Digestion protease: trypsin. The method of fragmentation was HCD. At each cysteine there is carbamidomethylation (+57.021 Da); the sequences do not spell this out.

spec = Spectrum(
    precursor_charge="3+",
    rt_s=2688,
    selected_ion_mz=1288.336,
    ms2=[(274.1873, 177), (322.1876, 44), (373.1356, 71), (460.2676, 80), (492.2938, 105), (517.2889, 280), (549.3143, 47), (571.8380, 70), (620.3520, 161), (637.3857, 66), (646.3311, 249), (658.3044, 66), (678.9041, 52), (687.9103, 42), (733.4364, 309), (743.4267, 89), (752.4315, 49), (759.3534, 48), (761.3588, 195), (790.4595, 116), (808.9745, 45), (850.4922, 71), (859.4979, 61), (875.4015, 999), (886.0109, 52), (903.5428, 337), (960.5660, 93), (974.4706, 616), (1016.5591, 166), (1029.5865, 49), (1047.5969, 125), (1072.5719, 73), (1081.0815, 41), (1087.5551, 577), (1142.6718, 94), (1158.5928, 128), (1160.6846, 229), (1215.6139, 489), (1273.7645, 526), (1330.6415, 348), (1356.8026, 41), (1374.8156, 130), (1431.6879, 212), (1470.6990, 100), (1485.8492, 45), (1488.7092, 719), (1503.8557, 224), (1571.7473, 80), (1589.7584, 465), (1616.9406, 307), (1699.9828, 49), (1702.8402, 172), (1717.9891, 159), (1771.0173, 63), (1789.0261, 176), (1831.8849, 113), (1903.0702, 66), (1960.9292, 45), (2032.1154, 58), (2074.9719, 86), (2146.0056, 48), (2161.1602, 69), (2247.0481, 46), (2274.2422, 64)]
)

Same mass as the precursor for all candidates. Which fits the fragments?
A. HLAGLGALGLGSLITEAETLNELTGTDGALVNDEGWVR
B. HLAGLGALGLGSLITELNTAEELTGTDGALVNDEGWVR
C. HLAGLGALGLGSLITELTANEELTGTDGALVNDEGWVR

Choose C, HLAGLGALGLGSLITELTANEELTGTDGALVNDEGWVR.

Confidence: 99%
Assignments:
m/z 274.1873: y2
m/z 322.1876: b3
m/z 373.1356: NEE internal
m/z 460.2676: y3
m/z 492.2938: b5
m/z 517.2889: y4
m/z 549.3143: b6
m/z 571.8380: b13-H2O++
m/z 620.3520: b7
m/z 637.3857: b14++
m/z 646.3311: y5
m/z 678.9041: b15-H2O++
m/z 687.9103: b15++
m/z 733.4364: b8
m/z 743.4267: b16-H2O++
m/z 752.4315: b16++
m/z 761.3588: y6
m/z 790.4595: b9
m/z 808.9745: b17++
m/z 850.4922: b18-H2O++
m/z 859.4979: b18++
m/z 875.4015: y7
m/z 886.0109: b19-H2O++
m/z 903.5428: b10
m/z 960.5660: b11
m/z 974.4706: y8
m/z 1016.5591: b21++
m/z 1029.5865: b12-H2O
m/z 1047.5969: b12
m/z 1072.5719: b22-NH3++
m/z 1081.0815: b22++
m/z 1087.5551: y9
m/z 1142.6718: b13-H2O
m/z 1158.5928: y10
m/z 1160.6846: b13
m/z 1215.6139: y11
m/z 1273.7645: b14
m/z 1330.6415: y12
m/z 1356.8026: b15-H2O
m/z 1374.8156: b15
m/z 1431.6879: y13
m/z 1470.6990: y14-H2O
m/z 1485.8492: b16-H2O
m/z 1488.7092: y14
m/z 1503.8557: b16
m/z 1571.7473: y15-H2O
m/z 1589.7584: y15
m/z 1616.9406: b17
m/z 1699.9828: b18-H2O
m/z 1702.8402: y16
m/z 1717.9891: b18
m/z 1771.0173: b19-H2O
m/z 1789.0261: b19
m/z 1831.8849: y17
m/z 1903.0702: b20
m/z 1960.9292: y18
m/z 2032.1154: b21
m/z 2074.9719: y19
m/z 2146.0056: y20
m/z 2161.1602: b22
m/z 2247.0481: y21
m/z 2274.2422: b23